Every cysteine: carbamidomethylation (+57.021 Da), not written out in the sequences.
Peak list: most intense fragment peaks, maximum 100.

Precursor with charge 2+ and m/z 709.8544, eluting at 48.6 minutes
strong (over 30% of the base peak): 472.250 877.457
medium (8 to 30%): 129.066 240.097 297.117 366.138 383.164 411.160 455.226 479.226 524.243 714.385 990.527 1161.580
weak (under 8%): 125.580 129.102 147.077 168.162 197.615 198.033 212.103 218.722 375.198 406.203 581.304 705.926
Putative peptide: EQGNIYK[GG]PNNK (prob. 0.99)
PTMs: a diglycine remnant of ubiquitin on K7; Error: -0.5 ppm; Explained intensity: 76%; Observed mass: 1417.694 Da
Peak annotations: 129.102: y1-H2O, 212.103: internal-PN, 240.097: b2-H2O, 297.117: b3-H2O, 375.198: y3, 411.160: b4-H2O, 455.226: y4-NH3, 472.250: y4, 524.243: b5-H2O, 581.304: y9++, 714.385: y5, 877.457: y6, 990.527: y7, 1161.580: y9

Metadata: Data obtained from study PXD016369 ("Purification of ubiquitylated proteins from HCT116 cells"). Species sampled: Homo sapiens. The digestion used trypsin. The mass spectrometer used for acquisition was Q Exactive.